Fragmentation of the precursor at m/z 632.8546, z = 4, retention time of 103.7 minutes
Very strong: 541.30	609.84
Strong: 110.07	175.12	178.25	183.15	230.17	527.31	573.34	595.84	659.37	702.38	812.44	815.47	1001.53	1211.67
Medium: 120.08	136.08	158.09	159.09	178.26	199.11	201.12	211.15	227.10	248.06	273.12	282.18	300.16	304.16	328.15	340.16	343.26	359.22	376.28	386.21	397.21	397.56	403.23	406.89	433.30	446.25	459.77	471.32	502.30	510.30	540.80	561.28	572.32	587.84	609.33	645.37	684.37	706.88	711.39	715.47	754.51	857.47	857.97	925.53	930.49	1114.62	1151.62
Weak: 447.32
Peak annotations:
imm H	110.07
imm Y	136.08
y1-NH3	158.09
y1	175.12
internal PI-CO	183.15
internal PI	211.15
intact tag	230.17
y2-NH3	273.12
internal PIA	282.18
internal IAD	300.16
y3-NH3	386.21
internal PIAD	397.21
y3	403.23
b6+++	406.89
b2	446.25
b4++	459.77
y4	502.30
internal PIADI	510.30
b5++	541.30
b3	561.28
y5	573.34
b6++	609.84
b7++	659.37
y6-H2O	684.37
y6	702.38
y7	815.47
b11++	857.47
b11++ 13C	857.97
y8	930.49
y9	1001.53
y10	1114.62
y11	1211.67
First choice: (tmt)-TDDK(tmt)YHVPIADIEAVLDR
Match confidence: 0.99
Modifications: a TMT 6/10/11-plex tag on the N-terminus and a TMT 6/10/11-plex tag on K4
Molecular formula: C107[13C]8H184N26[15N]2O35
Monoisotopic mass: 2527.3688 Da
From protein: Prokaryotic membrane lipoprotein lipid attachment site profile (Dhaf_4875, B8G0D3)
Location: 106-123
Organism: Desulfitobacterium hafniense
Neutral mass: 2527.389 Da
Order taken from the database: T1-D2, L16-D17

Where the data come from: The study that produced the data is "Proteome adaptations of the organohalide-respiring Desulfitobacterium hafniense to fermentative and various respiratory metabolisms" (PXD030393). The material is from Desulfitobacterium hafniense DCB-2. The sample: strain: DCB-2; material: cells; extract: OFF-Gel peptide fraction; fraction: 01. The enzyme used for digestion was trypsin. The instrument in this experiment was Orbitrap Fusion Lumos; ions were fragmented by HCD.